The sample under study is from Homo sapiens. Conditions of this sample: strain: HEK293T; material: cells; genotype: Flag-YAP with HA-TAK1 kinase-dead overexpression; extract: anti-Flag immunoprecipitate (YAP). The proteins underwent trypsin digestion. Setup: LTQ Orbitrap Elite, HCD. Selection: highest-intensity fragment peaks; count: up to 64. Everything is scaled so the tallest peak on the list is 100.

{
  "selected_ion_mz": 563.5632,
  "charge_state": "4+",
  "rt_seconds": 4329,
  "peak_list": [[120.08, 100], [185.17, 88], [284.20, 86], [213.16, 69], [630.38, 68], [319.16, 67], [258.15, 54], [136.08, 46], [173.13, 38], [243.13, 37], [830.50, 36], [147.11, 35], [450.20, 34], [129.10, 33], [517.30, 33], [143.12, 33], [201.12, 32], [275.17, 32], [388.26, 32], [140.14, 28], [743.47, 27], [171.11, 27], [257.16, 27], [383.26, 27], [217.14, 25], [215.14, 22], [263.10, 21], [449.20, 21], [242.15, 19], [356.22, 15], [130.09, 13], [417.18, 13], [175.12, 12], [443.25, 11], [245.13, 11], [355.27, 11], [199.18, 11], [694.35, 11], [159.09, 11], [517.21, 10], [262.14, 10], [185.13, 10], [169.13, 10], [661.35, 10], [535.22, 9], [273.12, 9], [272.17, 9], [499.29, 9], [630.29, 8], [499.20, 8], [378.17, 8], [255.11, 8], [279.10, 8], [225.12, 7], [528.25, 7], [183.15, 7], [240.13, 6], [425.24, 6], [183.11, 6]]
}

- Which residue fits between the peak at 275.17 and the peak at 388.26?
  gap=113.09; residue=leucine or isoleucine (L/I); residue mass=113.08

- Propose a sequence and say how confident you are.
  * VIAVYDLGGGTFDISILEIQK (99%)

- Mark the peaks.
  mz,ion
120.08,immonium F
129.10,y1-H2O
130.09,y1-NH3
136.08,immonium Y
143.12,internal AV-CO
147.11,y1
171.11,internal AV
173.13,internal IS-CO
183.11,internal IS-H2O
185.13,internal IA
185.17,a2
201.12,internal IS
213.16,b2
215.14,internal LE-CO
225.12,internal LE-H2O
242.15,internal IQ
243.13,internal LE
257.16,y2-H2O
258.15,y2-NH3
263.10,internal FD
273.12,internal GGGT
275.17,y2
279.10,internal YD
284.20,b3
355.27,a4
378.17,internal VYD
383.26,b4
388.26,y3
443.25,internal SILE
449.20,internal AVYD
499.29,y4-H2O
517.30,y4
630.38,y5
661.35,b6
743.47,y6
830.50,y7

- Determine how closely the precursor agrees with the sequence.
  The theoretical m/z is 563.5610, which gives an error of +4.0 ppm.

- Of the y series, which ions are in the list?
  y1, y2, y3, y4, y5, y6 and y7.

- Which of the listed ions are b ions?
  b2, b3, b4 and b6.